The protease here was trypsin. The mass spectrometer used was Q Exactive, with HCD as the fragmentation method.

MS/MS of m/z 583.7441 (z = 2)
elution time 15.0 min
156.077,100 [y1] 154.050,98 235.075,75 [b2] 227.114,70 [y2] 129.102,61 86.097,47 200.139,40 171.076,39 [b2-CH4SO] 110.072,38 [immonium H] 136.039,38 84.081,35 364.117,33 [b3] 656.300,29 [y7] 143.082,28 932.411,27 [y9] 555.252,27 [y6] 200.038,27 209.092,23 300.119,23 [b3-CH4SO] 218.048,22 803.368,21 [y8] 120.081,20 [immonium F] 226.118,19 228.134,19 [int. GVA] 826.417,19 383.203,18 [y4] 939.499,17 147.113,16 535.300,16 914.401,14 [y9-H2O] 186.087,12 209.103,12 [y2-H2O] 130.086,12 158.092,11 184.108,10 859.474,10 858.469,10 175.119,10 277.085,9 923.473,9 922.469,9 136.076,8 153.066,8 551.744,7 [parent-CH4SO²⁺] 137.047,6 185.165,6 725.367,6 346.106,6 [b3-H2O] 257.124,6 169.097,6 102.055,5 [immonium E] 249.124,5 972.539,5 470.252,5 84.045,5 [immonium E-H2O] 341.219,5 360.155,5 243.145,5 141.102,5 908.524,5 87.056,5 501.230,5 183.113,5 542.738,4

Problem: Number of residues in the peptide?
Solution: Residues: 11.

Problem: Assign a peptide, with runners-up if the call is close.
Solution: SM[Oxidation]EFTGDGVAH
Confidence: confident

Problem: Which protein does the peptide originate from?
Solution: 3-isopropylmalate dehydratase large subunit (leuC, A3DHI4, Acetivibrio thermocellus), residues 195 to 205.